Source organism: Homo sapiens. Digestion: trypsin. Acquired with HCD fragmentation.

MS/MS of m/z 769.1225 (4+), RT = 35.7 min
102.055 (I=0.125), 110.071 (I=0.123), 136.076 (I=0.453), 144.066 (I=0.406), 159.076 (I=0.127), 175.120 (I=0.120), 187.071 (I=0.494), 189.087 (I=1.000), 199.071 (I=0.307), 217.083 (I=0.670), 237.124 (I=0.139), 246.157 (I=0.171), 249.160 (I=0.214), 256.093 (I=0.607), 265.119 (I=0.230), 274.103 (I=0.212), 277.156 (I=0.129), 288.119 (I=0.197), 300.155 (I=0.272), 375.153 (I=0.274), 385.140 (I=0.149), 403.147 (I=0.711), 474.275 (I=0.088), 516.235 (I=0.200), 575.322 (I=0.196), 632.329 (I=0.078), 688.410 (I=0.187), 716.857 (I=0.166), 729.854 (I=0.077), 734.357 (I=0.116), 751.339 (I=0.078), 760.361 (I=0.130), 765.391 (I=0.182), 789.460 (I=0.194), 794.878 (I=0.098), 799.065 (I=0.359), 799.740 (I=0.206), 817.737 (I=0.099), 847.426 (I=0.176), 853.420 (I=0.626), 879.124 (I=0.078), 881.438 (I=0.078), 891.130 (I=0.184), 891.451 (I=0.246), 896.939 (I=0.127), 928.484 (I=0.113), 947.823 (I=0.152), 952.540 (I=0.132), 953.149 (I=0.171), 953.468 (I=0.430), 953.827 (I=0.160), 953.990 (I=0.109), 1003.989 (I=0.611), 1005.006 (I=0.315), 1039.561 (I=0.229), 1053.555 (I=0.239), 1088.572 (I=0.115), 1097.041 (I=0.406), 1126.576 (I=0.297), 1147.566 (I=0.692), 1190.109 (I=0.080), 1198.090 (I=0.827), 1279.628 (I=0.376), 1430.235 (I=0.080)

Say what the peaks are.
189.087  a(2)
1198.090  y(21)^2
403.147  b(4)
1147.566  y(20)^2
217.083  b(2)
853.420  y(22)^3
1003.989  y(17)^2
256.093  b(3)-H2O
187.071  int(GE)
136.076  immonium Y
953.468  y(16)^2
1097.041  y(19)^2
1279.628  y(22)^2
799.065  y(21)^3
199.071  b(2)-H2O
1126.576  y(10)
375.153  a(4)
300.155  int(GEI)
265.119  int(YT)
1039.561  y(9)
249.160  int(IY-CO)
274.103  b(3)
516.235  b(5)
288.119  int(TGE)
575.322  y(5)
789.460  y(7)
688.410  y(6)
765.391  y(20)^3
953.149  y(25)^3
246.157  y(2)
385.140  b(4)-H2O
237.124  int(YT-CO)
277.156  int(IY)
896.939  y(15)^2
159.076  int(TG)
102.055  immonium E
110.071  immonium H
175.120  y(1)
474.275  y(4)
632.329  y(11)^2

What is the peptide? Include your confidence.
DTGEIYTTSVTLDREEHSSYTLTVEAR
Assignment confidence: very high

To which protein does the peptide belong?
Desmoglein-2 (DSG2, Q14126), residues 216 to 242.

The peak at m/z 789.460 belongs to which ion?
The identity of the m/z 789.460 peak is y(7): the last 7 residues (TLTVEAR), charge 1+.

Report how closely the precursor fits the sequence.
The computed m/z is 769.1204; the error is therefore +2.8 ppm.